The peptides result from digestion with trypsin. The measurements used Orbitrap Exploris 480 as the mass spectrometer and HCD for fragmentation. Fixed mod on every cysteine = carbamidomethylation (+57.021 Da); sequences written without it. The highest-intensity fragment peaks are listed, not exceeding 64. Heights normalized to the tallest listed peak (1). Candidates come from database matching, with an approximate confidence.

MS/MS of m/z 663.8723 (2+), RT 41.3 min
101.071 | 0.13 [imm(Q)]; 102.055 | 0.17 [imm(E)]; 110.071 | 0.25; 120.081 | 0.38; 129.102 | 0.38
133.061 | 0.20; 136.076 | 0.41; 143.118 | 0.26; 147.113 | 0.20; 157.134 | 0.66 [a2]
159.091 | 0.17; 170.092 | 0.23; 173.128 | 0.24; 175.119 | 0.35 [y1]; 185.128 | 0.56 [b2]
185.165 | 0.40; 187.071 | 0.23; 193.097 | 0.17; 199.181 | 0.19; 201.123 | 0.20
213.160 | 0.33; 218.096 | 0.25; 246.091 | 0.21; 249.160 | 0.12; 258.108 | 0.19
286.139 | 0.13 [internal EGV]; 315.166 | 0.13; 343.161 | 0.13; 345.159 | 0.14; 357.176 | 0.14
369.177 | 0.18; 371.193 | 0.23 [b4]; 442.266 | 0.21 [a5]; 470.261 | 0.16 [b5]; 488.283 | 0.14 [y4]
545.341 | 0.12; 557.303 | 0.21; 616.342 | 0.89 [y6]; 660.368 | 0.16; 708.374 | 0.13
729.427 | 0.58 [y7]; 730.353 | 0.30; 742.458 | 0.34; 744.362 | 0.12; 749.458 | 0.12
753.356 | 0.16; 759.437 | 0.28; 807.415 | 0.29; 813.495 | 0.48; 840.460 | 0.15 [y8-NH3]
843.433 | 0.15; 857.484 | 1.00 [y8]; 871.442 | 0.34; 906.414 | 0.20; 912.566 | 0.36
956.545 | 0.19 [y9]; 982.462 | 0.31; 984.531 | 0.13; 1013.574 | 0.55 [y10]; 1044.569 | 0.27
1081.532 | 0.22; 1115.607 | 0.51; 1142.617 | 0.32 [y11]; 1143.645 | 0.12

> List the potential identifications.
ALEGVQLGAALER (confidence 0.99)

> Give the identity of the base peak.
Identity of m/z 857.484: y8 - the last 8 residues (QLGAALER), charge 1+.

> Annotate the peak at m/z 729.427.
The signal at m/z 729.427 is annotated y7: the last 7 residues (LGAALER), charge 1+.

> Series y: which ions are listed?
y1, y4, y6, y7, y8, y9, y10 and y11.